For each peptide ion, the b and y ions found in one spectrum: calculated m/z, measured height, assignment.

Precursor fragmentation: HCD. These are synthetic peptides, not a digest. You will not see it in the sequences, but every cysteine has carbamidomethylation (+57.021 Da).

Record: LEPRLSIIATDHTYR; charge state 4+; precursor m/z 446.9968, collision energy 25
> 243.134,100 = b2
> 288.648,20 = y4++
> 396.685,20 = y6++
> 432.204,30 = y7++
> 439.230,10 = y3
> 488.746,30 = y8++
> 514.951,999 = y13+++
> 557.965,90 = y14+++

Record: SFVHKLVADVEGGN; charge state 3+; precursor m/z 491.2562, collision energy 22
> 133.061,999 = y1
> 190.082,180 = y2
> 235.108,80 = b2
> 247.104,140 = y3
> 334.176,30 = b3
> 376.146,20 = y4
> 406.245,30 = b7++
> 441.763,30 = b8++
> 471.235,30 = b4
> 499.277,140 = b9++
> 548.811,310 = b10++
> 569.796,20 = y11++
> 599.330,100 = b5
> 613.332,529 = b11++
> 619.330,40 = y12++
> 641.843,390 = b12++
> 670.354,739 = b13++
> 712.414,10 = b6
> 811.482,30 = b7
> 882.520,20 = b8
> 997.547,30 = b9

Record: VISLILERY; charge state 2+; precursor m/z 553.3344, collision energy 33
> 213.160,230 = b2
> 300.192,110 = b3
> 338.182,60 = y2
> 413.276,30 = b4
> 467.225,70 = y3
> 580.309,250 = y4
> 693.393,280 = y5
> 806.477,110 = y6
> 893.509,999 = y7
> 1006.593,50 = y8

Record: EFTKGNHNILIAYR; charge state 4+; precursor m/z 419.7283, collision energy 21
> 175.119,60 = y1
> 205.113,60 = y3++
> 261.655,60 = y4++
> 277.118,10 = b2
> 338.182,240 = y2
> 347.842,20 = b9+++
> 409.219,999 = y3
> 464.717,190 = b8++
> 516.288,20 = y13+++
> 521.259,350 = b9++
> 522.303,739 = y4
> 577.801,180 = b10++
> 635.388,70 = y5

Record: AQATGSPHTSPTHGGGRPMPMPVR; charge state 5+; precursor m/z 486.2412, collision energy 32
> 175.119,310 = y1
> 186.124,30 = y3++
> 200.103,450 = b2
> 271.140,90 = b3
> 371.240,120 = y3
> 431.222,440 = y12+++
> 497.255,160 = y14+++
> 549.289,110 = y10++
> 559.949,190 = y16+++
> 577.800,999 = y11++
> 599.333,80 = y5
> 605.635,290 = y17+++
> 637.986,380 = y18+++
> 646.329,220 = y12++
> 686.004,160 = y20+++
> 696.853,90 = y13++
> 719.686,140 = y21+++
> 745.379,410 = y14++
> 788.895,340 = y15++
> 827.427,100 = y7
> 839.419,569 = y16++
> 907.949,80 = y17++

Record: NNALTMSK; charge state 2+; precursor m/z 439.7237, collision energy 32
> 147.113,180 = y1
> 229.093,470 = b2
> 234.145,699 = y2
> 300.130,220 = b3
> 365.185,529 = y3
> 466.233,999 = y4
> 579.317,549 = y5
> 650.354,450 = y6
> 764.397,90 = y7

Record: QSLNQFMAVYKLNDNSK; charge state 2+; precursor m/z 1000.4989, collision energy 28
> 216.098,182 = b2
> 234.145,136 = y2
> 329.182,182 = b3
> 348.188,545 = y3
> 443.225,227 = b4
> 463.215,182 = y4
> 571.283,182 = b5
> 577.258,500 = y5
> 690.342,590 = y6
> 715.361,45 = y12++
> 818.437,545 = y7
> 836.412,318 = y14++
> 849.392,136 = b7
> 892.954,363 = y15++
> 920.429,45 = b8
> 927.446,136 = b16++
> 936.470,182 = y16++
> 981.500,999 = y8
> 1019.498,45 = b9
> 1080.568,590 = y9
> 1151.605,818 = y10
> 1282.646,772 = y11
> 1429.714,500 = y12
> 1557.773,45 = y13
> 1671.816,136 = y14

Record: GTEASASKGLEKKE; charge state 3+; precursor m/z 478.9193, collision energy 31
> 148.060,350 = y1
> 159.076,300 = b2
> 276.155,310 = y2
> 288.119,70 = b3
> 404.250,120 = y3
> 459.766,170 = y8++
> 495.285,240 = y9++
> 533.293,80 = y4
> 538.801,689 = y10++
> 574.320,999 = y11++
> 638.841,939 = y12++
> 703.398,180 = y6
> 831.493,40 = y7
> 918.525,40 = y8

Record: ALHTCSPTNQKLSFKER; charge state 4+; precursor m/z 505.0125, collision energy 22
> 175.119,119 = y1
> 185.128,119 = b2
> 292.136,48 = b5++
> 304.162,71 = y2
> 322.187,285 = b3
> 335.652,214 = b6++
> 383.884,95 = y9+++
> 384.179,119 = b7++
> 390.224,48 = y6++
> 423.235,95 = b4
> 432.257,48 = y3
> 434.703,143 = b8++
> 449.917,785 = y11+++
> 454.272,95 = y7++
> 478.928,95 = y12+++
> 518.301,143 = y8++
> 532.272,214 = y13+++
> 565.954,642 = y14+++
> 575.322,999 = y9++
> 583.266,71 = b5
> 611.641,951 = y15+++
> 614.977,95 = b16+++
> 625.846,452 = y10++
> 649.335,48 = y16+++
> 666.357,166 = y5
> 670.298,380 = b6
> 674.373,999 = y11++
> 676.343,48 = b12++
> 717.889,190 = y12++
> 719.859,48 = b13++
> 868.398,48 = b8

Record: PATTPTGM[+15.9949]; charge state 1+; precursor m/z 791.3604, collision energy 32
> 166.053,460 = y1
> 169.097,360 = b2
> 223.075,320 = y2
> 270.145,649 = b3
> 324.122,999 = y3
> 569.293,100 = b6
> 626.314,60 = b7